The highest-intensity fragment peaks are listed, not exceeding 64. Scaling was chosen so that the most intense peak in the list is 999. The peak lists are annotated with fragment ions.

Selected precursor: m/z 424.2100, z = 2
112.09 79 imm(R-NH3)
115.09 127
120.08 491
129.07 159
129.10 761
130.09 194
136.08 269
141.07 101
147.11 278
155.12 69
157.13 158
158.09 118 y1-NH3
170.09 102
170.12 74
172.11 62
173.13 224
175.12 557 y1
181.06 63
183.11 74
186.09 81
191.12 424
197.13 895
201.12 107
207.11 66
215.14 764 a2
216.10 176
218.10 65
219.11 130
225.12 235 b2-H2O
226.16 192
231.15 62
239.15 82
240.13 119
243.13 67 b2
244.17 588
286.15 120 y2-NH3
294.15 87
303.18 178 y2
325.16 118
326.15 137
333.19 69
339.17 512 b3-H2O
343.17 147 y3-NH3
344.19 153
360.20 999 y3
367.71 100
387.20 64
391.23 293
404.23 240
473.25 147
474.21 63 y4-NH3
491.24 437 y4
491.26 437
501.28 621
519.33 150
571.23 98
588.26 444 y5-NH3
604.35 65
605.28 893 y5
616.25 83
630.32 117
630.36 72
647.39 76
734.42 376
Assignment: ELNMGQR, 0.99
Elemental formula: C33H58N12O12S
Calculated mass: 846.4018 Da
Bonds covered: 5 of 6
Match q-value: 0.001
Precursor neutral mass: 846.405 Da

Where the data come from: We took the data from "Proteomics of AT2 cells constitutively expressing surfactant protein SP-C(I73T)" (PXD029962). The sample analysed here came from Mus musculus. Experimental condition: strain: C57BL/6J; material: isolated lung alveolar type 2 cells; genotype: Sftpc I73T knock-in with Emc3 deletion in AT2 cells (I73T/CreERT;Emc3 flox/flox). The digestion used trypsin. These are HCD spectra acquired on Q Exactive HF.